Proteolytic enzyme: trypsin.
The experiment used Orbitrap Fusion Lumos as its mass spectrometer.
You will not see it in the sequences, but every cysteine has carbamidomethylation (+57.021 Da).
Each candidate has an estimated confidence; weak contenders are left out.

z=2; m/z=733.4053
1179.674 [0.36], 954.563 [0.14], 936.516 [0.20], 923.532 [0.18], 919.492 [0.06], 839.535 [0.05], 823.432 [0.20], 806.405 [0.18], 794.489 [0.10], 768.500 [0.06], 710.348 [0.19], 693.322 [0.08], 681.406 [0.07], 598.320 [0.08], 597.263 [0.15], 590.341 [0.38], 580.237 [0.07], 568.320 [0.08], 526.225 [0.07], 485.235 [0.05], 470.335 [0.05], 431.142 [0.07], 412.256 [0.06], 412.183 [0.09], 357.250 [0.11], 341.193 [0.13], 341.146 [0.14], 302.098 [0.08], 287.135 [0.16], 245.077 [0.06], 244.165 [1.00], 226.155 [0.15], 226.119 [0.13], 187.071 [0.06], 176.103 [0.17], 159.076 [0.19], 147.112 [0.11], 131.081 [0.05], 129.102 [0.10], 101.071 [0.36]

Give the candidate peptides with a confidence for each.
1) TGQPQDANAILIPK, 0.99

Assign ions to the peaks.
147.112 -> y1, 244.165 -> y2, 357.250 -> y3, 470.335 -> y4, 768.500 -> y7, 839.535 -> y8, 954.563 -> y9, 1179.674 -> y11, 590.341 -> y11^2+, 159.076 -> b2, 287.135 -> b3, 129.102 -> y1-H2O, 226.155 -> y2-H2O, 131.081 -> a2, 226.119 -> internal QP, 341.146 -> internal PQD, 412.183 -> internal PQDA, 412.256 -> internal NAIL, 526.225 -> internal PQDAN, 597.263 -> internal PQDANA, 101.071 -> immonium Q
Probable second peptide in the scan: ADDQIEIINIHGK [z=2] - 187.071 -> b2, 302.098 -> b3, 341.193 -> y3, 568.320 -> y5, 681.406 -> y6, 794.489 -> y7, 923.532 -> y8